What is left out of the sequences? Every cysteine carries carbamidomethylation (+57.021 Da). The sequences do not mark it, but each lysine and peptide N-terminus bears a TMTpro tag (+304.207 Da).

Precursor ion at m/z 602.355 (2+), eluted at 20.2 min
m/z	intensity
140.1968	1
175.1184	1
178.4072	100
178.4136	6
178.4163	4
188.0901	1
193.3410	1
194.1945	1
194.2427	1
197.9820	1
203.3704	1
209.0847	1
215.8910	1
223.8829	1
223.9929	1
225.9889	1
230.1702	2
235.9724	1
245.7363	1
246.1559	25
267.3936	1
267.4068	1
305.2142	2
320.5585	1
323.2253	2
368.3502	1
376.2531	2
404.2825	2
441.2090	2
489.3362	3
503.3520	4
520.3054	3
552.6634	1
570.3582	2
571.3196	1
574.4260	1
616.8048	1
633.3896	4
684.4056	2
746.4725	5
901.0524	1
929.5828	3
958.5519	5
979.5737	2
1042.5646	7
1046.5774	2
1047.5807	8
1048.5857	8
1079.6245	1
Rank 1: NTILPDAR
Match probability: 98%
Also possible: none
Elemental formula: C46[13C]7H91N13[15N]2O16 | Monoisotopic mass: 1202.6944 Da | Intensity explained: 21% | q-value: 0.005 | Observed mass: 1202.695 Da | Specificity: one end was not made by the enzyme | Stretches of unproven order: N1-T2, P5-D6
What each peak is:
  246.1559 y2
  746.4725 b4
  958.5519 b6
  633.3896 b3
  520.3054 b2
  305.2142 intact tag
  441.2090 y4-NH3
  684.4056 y6
  571.3196 y5
  175.1184 y1

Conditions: The analysed material came from Homo sapiens. Sample details: strain: HCT116; material: cell lysate; extract: soluble fraction after 48-58 °C heat gradient; multiplexed treatments: water control, O-acetyl-ADP-ribose, ADP-ribose, nicotinamide, NAD, AMP (1 mM each). The proteins were cleaved with trypsin. Instrument and fragmentation method: Orbitrap Fusion Lumos, HCD.